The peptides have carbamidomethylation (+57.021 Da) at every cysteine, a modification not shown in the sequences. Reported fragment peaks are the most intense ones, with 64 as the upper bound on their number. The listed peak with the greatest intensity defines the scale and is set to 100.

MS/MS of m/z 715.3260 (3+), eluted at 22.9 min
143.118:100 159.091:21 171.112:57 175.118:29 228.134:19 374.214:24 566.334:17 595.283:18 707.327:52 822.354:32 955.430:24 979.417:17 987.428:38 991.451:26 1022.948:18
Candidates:
* VAGELSHAWQDQDWM[Oxidation]AQR (fairly confident)
Molecular formula: C92H134N28O30S | Calculated mass: 2142.9541 Da | Precursor mass error: +0.9 ppm | Explained intensity: 84% | Bond coverage: 7 of 17 | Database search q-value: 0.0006 | Order not fixed by the main ion series: E4-Q12, W14-M15, A16-Q17
Peak assignments: 143.118 a2, 159.091 immonium W, 171.112 b2, 175.118 y1, 228.134 b3, 374.214 y3, 707.327 y5, 822.354 y6, 955.430 y16-CH4SO++, 987.428 y16++, 1022.948 y17++

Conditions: Metaproteomic analysis of biological traces recovered from historical garments to identify proteins from humans, microbes and other organisms. Thirteen textile samples were analysed. Recorded for this sample: material: biological traces on historical clothing; extract: SDS-PAGE single band, trypsin digest. Protein cleavage by trypsin. The instrument used was Orbitrap Astral.